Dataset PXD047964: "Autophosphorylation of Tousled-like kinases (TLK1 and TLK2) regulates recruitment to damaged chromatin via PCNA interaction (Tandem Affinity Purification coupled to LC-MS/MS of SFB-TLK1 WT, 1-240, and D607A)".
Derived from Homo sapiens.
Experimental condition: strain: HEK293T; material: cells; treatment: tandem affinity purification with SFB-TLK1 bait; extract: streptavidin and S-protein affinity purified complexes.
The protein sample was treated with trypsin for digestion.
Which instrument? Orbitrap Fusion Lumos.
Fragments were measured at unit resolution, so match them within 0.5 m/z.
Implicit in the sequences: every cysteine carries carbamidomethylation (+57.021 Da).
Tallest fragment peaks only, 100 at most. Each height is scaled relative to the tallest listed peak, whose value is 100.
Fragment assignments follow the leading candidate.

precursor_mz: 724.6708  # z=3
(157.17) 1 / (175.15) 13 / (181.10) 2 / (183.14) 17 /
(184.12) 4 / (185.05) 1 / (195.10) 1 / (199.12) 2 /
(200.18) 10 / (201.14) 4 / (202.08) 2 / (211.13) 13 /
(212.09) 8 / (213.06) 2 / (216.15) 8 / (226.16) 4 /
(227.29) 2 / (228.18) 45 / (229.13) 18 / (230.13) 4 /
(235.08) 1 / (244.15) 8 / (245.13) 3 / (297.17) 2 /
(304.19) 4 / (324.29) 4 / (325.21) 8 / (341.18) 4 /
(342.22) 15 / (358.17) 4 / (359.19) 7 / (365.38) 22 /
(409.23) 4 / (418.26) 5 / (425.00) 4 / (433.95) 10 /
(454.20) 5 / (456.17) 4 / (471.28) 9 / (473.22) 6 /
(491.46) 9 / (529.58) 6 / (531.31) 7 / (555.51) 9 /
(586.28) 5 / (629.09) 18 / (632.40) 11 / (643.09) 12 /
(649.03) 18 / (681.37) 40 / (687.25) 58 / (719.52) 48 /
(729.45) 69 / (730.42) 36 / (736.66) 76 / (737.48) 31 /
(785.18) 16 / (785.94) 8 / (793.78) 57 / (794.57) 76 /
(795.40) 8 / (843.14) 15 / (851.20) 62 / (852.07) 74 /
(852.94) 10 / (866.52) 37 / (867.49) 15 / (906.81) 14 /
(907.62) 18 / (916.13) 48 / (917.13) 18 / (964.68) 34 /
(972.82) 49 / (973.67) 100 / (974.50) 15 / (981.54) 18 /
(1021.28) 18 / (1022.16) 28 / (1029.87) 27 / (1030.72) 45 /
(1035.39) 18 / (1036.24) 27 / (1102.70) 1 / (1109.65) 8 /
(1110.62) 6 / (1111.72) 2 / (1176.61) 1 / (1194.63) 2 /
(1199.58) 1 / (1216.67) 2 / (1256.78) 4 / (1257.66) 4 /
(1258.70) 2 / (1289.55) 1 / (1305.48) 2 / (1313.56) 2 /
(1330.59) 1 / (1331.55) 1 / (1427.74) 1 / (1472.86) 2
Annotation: 175.15 [y1], 304.19 [y2], 418.26 [y3], 531.31 [y4], 632.40 [y5], 729.45 [y6], 365.38 [y6++], 866.52 [y7], 433.95 [y7++], 981.54 [y8], 1109.65 [y9], 555.51 [y9++], 1256.78 [y10], 629.09 [y10++], 736.66 [y12++], 793.78 [y13++], 851.20 [y14++], 916.13 [y15++], 972.82 [y16++], 649.03 [y16+++], 1029.87 [y17++], 687.25 [y17+++], 228.18 [b2], 342.22 [b3], 471.28 [b4], 586.28 [b5], 211.13 [b2-NH3], 324.29 [b3-H2O], 325.21 [b3-NH3], 454.20 [b4-NH3], 200.18 [a2], 491.46 [y8++ or y12+++], 730.42 [y6 isotope], 867.49 [y7 isotope], 1110.62 [y9 isotope], 1257.66 [y10 isotope]
Call: INNEDN(+0.98)SQFKDHPTLNER
Probability: 50%
Close rivals: INNEDNSQ(+0.98)FKDHPTLNER, probability 40%
The peaks do not settle the modification site.
Protein's organism: Homo sapiens; Observed mass: 2170.991 Da